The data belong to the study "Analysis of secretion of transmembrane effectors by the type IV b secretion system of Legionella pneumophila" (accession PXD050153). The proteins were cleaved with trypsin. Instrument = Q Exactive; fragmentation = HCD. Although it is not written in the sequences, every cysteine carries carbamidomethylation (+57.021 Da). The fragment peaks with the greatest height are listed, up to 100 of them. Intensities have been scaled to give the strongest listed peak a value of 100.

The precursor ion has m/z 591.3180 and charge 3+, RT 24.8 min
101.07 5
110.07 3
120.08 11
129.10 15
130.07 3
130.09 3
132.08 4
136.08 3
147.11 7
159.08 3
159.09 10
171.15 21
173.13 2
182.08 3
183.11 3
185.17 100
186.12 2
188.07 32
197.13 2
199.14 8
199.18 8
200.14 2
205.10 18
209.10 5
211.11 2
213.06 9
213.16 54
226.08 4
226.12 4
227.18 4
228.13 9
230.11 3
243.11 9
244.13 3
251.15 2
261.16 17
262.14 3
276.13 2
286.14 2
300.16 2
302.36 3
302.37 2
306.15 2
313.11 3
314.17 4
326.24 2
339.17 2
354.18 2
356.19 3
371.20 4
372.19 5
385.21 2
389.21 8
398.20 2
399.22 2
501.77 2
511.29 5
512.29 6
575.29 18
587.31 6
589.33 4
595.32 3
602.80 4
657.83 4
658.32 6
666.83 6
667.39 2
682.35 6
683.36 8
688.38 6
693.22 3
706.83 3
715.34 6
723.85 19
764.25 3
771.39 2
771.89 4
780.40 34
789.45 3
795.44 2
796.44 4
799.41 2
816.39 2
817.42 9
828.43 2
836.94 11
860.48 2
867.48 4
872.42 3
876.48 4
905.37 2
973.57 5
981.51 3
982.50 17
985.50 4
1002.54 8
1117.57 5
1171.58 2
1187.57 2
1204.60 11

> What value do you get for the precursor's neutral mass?
1770.932 Da [(m/z − 1.00728) × 3].

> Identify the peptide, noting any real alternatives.
VLLNQSDGKEIWQNK
Certainty: 0.99
Next best: none found

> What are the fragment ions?
147.11: y1, 261.16: y2, 389.21: y3, 575.29: y4, 688.38: y5, 817.42: y6, 1002.54: y8, 501.77: y8²⁺, 1117.57: y9, 1204.60: y10, 602.80: y10²⁺, 666.83: y11²⁺, 723.85: y12²⁺, 780.40: y13²⁺, 836.94: y14²⁺, 213.16: b2, 326.24: b3, 129.10: y1-H2O, 130.09: y1-NH3, 244.13: y2-NH3, 371.20: y3-H2O, 372.19: y3-NH3, 799.41: y6-H2O, 1187.57: y10-NH3, 657.83: y11-H2O²⁺, 658.32: y11-NH3²⁺, 715.34: y12-NH3²⁺, 771.39: y13-H2O²⁺, 771.89: y13-NH3²⁺, 828.43: y14-NH3²⁺, 683.36: b12-H2O²⁺, 185.17: a2, 186.12: int. GK, 199.18: int. LL-CO, 200.14: int. LN-CO, 227.18: int. LL, 228.13: int. LN, 243.11: int. NQ, 356.19: int. LNQ, 101.07: imm. Q, 159.09: imm. W

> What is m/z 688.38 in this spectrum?
The signal at m/z 688.38 is annotated y5: the last 5 residues (IWQNK), charge 1+.

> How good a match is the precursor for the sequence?
The m/z should be 591.3161 in theory, so the error is +3.2 ppm.